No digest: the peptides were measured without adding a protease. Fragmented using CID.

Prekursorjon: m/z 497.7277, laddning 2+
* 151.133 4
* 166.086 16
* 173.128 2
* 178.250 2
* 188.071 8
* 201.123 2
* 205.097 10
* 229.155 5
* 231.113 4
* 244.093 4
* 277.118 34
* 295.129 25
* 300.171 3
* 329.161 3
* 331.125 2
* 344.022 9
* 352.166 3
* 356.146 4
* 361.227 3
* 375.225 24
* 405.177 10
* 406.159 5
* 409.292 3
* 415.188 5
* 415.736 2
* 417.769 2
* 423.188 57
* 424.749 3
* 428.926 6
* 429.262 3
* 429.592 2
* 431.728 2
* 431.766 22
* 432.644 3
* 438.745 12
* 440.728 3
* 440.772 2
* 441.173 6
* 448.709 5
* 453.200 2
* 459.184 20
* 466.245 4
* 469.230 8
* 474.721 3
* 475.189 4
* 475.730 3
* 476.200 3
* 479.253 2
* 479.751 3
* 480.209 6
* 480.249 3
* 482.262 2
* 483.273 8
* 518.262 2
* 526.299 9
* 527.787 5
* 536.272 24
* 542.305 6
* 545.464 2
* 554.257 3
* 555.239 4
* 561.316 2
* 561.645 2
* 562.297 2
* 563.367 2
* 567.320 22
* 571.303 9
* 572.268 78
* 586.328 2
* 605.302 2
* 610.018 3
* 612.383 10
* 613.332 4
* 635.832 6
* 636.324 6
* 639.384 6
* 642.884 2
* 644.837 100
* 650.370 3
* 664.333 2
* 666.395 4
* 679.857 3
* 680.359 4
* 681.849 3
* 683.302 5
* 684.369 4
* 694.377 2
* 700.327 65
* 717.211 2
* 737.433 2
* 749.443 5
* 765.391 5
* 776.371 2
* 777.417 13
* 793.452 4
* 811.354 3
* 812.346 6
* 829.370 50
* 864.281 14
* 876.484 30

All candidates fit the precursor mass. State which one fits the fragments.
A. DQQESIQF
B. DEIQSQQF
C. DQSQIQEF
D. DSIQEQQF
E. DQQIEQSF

Candidate C, DQSQIQEF.

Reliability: firm
Fragment annotation:
ion	m/z
y1	166.086
b2	244.093
y2-H2O	277.118
y2	295.129
b3	331.125
y3-H2O	405.177
y3-NH3	406.159
y3	423.188
b4-H2O	441.173
b4	459.184
y4-H2O	518.262
y4	536.272
b5-H2O	554.257
b5-NH3	555.239
b5	572.268
y5	664.333
b6-NH3	683.302
b6	700.327
b7-H2O	811.354
b7-NH3	812.346
b7	829.370